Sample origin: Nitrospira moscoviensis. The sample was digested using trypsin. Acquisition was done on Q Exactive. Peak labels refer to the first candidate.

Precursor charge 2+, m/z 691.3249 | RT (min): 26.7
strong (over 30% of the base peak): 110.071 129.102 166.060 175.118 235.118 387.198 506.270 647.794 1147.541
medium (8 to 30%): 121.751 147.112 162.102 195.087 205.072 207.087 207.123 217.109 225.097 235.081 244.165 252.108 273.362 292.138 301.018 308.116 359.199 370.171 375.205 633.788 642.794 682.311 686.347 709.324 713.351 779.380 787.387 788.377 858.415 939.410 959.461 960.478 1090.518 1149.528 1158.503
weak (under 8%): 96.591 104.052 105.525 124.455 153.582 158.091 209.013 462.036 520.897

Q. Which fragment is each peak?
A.
y1 175.118
y3 387.198
y6 686.347
y7 787.387
y8 858.415
y9 959.461
y10 1090.518
y11 1147.541
y12²⁺ 642.794
b2 235.118
b3 292.138
y1-NH3 158.091
y3-NH3 370.171
y12-H2O²⁺ 633.788
b2-H2O 217.109
a2 207.123
precursor-H2O²⁺ 682.311
internal HG 195.087
M immonium 104.052
H immonium 110.071

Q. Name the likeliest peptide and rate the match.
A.
- PHGMTATGLEPDR [secure]

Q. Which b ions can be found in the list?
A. b2 and b3.

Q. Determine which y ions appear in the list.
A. y1, y3, y6, y7, y8, y9, y10, y11 and y12.